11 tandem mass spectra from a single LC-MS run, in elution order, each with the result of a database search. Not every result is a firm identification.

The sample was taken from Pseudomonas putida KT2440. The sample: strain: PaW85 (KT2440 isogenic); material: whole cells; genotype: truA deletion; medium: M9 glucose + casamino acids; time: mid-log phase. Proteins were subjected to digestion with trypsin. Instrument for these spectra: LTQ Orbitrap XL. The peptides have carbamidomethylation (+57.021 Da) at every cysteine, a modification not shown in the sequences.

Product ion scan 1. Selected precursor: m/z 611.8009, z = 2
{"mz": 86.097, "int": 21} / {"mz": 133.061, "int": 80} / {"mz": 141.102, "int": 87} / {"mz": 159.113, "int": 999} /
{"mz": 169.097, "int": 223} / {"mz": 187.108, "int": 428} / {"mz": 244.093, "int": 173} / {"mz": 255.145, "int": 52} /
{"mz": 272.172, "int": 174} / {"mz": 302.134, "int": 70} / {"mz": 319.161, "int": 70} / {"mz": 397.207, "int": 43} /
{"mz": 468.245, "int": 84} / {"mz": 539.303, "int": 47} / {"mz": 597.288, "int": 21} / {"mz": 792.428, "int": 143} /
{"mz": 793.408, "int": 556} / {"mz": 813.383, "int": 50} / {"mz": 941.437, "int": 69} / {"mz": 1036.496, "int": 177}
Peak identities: a2 at 159.113, y7 at 793.408, b2 at 187.108, b2-H2O at 169.097, y9 at 1036.496, internal DQ at 244.093, y4 at 468.245, b3 at 302.134, y7++ at 397.207, y5 at 597.288
Ranking: {"SVDQPVQ(+0.98)TGYK": 0.98}
Calculated mass: 1221.5877 Da
Precursor mass error: -0.4 ppm
Protein's organism: Pseudomonas putida
Observed mass: 1221.587 Da
Order not shown by the fragments: S1-V2, P5-V6, T8-K11

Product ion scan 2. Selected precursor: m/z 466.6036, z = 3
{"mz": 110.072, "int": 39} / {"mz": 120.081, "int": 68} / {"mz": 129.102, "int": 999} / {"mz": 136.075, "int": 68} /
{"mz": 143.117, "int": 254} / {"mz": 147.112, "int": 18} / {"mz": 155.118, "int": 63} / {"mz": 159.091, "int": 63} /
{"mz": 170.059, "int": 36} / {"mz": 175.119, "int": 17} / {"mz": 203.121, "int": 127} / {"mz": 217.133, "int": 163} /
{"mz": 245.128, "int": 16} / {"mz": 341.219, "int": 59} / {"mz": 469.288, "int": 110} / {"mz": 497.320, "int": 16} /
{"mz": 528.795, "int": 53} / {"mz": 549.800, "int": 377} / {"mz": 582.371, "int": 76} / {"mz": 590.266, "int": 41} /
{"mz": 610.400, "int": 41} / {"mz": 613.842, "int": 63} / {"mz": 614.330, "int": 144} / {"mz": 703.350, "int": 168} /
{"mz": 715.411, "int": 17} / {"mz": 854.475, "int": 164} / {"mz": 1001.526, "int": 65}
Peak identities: y1-H2O at 129.102, y9++ at 549.800, a2 at 143.117, y7 at 854.475, imm F at 120.081, y8 at 1001.526, y10++ at 613.842, y3 at 341.219, b9++ at 528.795, y5 at 610.400, y1 at 147.112, y4 at 497.320
Ranking: {"GLKPFDELRPPK selected as M+1": 0.55, "GLKPFEDLRPPK selected as M+1": 0.35}
Observed mass: 1396.789 Da (M+1 peak)

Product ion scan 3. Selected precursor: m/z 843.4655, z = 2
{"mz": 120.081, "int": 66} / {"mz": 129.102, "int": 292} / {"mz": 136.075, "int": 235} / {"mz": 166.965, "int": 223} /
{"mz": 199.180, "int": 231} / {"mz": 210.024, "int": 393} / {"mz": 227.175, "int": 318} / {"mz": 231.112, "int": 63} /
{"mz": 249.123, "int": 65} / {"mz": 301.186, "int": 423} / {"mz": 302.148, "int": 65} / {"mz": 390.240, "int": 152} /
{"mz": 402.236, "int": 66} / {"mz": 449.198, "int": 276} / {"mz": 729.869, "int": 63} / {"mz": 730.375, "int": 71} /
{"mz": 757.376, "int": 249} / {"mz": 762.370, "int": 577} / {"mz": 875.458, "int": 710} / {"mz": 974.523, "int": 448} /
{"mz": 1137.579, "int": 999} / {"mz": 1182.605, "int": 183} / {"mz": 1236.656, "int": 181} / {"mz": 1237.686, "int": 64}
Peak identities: y3 at 301.186, b2 at 227.175, y1-H2O at 129.102, imm Y at 136.075, a2 at 199.180, y12 at 1182.605, b3 at 390.240, y14++ iso1 at 730.375, y4 at 402.236, y14++ at 729.869
Ranking: {"LIYLGVSHTLADTPGK selected as M+1": 0.90}
Calculated mass: 1683.9196 Da
Protein's organism: Pseudomonas putida
Observed mass: 1684.916 Da (M+1 peak)
Order not shown by the fragments: G5-D12, P14-K16

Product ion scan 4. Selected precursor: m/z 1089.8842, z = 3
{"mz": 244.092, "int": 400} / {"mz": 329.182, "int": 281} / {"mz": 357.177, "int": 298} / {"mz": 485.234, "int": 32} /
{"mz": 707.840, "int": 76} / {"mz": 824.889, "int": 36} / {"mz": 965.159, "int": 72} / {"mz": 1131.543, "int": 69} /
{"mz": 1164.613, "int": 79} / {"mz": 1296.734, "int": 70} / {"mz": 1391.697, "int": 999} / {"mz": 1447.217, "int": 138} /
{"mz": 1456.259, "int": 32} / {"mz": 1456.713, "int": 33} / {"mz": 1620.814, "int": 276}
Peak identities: y27++ at 1391.697, b3 at 244.092, b4 at 357.177, a4 at 329.182, y28-NH3++ at 1447.217, y23++ at 1164.613, y13 at 1296.734, b5 at 485.234
Ranking: {"DAGIQPEEVSYINAHGTSTPAGDVAEVAAIKR selected as M+1": 0.60}
Observed mass: 3266.631 Da (M+1 peak)

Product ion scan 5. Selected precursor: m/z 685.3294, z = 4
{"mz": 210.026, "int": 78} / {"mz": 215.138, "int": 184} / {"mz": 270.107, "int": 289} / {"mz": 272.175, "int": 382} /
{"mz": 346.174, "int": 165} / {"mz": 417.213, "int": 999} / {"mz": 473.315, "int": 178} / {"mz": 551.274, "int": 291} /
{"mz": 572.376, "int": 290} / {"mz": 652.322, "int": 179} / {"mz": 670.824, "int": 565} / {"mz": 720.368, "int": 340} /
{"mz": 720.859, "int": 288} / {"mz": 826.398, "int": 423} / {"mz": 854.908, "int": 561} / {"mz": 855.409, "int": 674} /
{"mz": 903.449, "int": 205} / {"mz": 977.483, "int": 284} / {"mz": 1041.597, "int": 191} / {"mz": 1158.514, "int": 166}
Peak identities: y16++ iso1 at 855.409, y12++ at 670.824, y16++ at 854.908, y15++ at 826.398, a2 at 272.175, internal GPD at 270.107
Ranking: {"WLGIEWNEGPDVGGPHGPYRQSER selected as M+2": 0.60}
Observed mass: 2737.288 Da (M+2 peak)

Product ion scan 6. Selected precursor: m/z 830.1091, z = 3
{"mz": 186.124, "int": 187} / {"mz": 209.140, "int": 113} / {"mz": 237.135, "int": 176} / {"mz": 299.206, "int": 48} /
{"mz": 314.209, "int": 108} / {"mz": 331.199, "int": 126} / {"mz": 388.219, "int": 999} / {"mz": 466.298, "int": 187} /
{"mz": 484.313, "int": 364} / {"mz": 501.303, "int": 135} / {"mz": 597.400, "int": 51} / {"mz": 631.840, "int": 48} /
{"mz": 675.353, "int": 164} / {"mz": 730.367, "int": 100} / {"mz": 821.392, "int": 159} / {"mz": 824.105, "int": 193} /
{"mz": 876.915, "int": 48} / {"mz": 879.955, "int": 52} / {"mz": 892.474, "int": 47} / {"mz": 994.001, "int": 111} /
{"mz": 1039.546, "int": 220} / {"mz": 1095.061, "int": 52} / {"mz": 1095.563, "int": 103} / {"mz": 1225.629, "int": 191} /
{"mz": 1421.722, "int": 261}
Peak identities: y4 at 388.219, y9 at 1039.546, parent-NH3+++ at 824.105, y11 at 1225.629, b2 at 186.124, b13++ at 675.353, y5 at 501.303, b18++ at 994.001, y20++ iso1 at 1095.563, y14-NH3++ at 730.367, b16++ at 879.955, y20++ at 1095.061, b12++ at 631.840, b3 at 299.206, y8 at 892.474
Ranking: {"GKIHDIAYLGGHSVFYVELPSGK selected as M+1": 0.90}
Calculated mass: 2486.2958 Da
Protein's organism: Pseudomonas putida
Observed mass: 2487.305 Da (M+1 peak)
Order not shown by the fragments: G1-K2, H4-H12, V17-E18, P20-K23

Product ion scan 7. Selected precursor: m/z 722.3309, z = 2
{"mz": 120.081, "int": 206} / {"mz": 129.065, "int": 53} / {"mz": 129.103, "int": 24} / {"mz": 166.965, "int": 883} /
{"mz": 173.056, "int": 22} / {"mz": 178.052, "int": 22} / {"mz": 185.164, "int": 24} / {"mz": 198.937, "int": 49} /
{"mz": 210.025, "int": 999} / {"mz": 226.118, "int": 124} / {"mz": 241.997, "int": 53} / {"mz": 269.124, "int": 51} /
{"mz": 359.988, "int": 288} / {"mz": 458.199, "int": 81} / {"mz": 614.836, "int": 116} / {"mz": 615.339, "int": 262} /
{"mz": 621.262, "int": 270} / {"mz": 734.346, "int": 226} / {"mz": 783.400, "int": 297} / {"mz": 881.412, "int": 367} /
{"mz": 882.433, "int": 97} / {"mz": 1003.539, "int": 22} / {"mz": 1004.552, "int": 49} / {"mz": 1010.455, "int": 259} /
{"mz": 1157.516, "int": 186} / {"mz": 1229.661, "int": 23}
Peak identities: y7 at 881.412, y5 at 621.262, y8 at 1010.455, y6 at 734.346, imm F at 120.081, y9 at 1157.516, y4 at 458.199, b2 at 129.065, b4-H2O at 269.124
Ranking: {"GAGTFEFLYEN(-17.03)GR": 0.70}
Observed mass: 1442.647 Da

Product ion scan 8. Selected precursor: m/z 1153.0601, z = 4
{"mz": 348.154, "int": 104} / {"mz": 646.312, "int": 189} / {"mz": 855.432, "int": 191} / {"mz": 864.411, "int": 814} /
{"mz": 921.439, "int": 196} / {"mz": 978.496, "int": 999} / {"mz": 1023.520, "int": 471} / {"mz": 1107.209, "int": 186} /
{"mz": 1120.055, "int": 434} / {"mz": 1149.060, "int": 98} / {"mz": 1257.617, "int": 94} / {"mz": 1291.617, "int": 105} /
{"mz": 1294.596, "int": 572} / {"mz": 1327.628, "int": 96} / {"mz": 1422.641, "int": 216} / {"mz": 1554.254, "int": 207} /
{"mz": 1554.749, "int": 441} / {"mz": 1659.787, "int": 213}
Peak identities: y17++ at 978.496, y27++ iso1 at 1554.749, y20++ at 1120.055, y27++ at 1554.254, b10++ at 646.312, b10 at 1291.617
Ranking: {"VIEHFDVHWQPLPDYNLEHPADPFRPYGTTPGHALEWAR selected as M+1": 0.30, "VIEHFDVHWQPLPDYN(+0.98)LEHPADPFRPYGTTPGHALEWAR": 0.25}
Observed mass: 4608.211 Da (M+1 peak)

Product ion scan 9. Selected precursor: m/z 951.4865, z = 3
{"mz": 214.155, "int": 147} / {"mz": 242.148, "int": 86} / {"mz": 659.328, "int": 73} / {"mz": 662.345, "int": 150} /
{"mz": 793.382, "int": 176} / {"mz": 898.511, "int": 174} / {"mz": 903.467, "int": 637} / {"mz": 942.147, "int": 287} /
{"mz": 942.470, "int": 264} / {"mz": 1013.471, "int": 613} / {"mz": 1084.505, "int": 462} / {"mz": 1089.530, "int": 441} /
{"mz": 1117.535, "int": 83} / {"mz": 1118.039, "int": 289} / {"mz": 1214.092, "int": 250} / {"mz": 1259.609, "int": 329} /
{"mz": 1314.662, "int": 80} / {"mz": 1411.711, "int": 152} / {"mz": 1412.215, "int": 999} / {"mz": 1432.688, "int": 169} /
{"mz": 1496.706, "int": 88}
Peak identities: y11 at 1013.471, y12 at 1084.505, y9 at 793.382, y8 at 662.345, a2 at 214.155, y16 at 1496.706, b2 at 242.148
Ranking: {"QLMAGIGDLKQLSPDTVAGYMTASGAGAK selected as M+1": 0.60}
Observed mass: 2851.438 Da (M+1 peak)

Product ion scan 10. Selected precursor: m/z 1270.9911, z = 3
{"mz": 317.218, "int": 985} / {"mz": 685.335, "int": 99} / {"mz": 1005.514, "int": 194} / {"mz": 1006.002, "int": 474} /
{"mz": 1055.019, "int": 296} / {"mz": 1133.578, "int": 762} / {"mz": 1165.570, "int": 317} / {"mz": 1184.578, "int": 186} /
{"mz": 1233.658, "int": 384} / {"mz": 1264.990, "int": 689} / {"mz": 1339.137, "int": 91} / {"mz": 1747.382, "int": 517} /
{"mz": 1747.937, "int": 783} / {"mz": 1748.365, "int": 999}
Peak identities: y3 at 317.218, parent-NH3+++ at 1264.990, b32++ at 1747.382, b18++ at 1005.514, b5 at 685.335
Ranking: {"LYRHDIMGSIAHATMLAQVGVLSDAERDTIIDGLK selected as M+1": 0.40, "LYRHDIMGSIAHATMLAQ(+0.98)VGVLSDAERDTIIDGLK": 0.15}
Observed mass: 3809.951 Da (M+1 peak)

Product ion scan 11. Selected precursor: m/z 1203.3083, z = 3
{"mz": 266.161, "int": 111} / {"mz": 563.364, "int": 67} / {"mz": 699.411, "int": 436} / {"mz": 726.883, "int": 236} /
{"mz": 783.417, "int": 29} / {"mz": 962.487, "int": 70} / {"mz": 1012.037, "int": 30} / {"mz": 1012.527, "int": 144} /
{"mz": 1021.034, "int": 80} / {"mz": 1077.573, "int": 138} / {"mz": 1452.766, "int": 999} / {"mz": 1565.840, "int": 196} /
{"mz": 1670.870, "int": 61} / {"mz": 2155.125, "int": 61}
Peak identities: y13 at 1452.766, y6 at 699.411, y13++ at 726.883, b19-NH3++ at 1012.527, b20++ at 1077.573, b2 at 266.161, b19++ at 1021.034, b18-H2O++ at 962.487, b5 at 563.364, y31++ at 1670.870, b19-H2O++ at 1012.037, b15++ at 783.417
Ranking: {"HKLAISTLEDLAEGSFQTVIPEIDAIDPAKVER selected as M+2": 0.60}
Observed mass: 3606.903 Da (M+2 peak)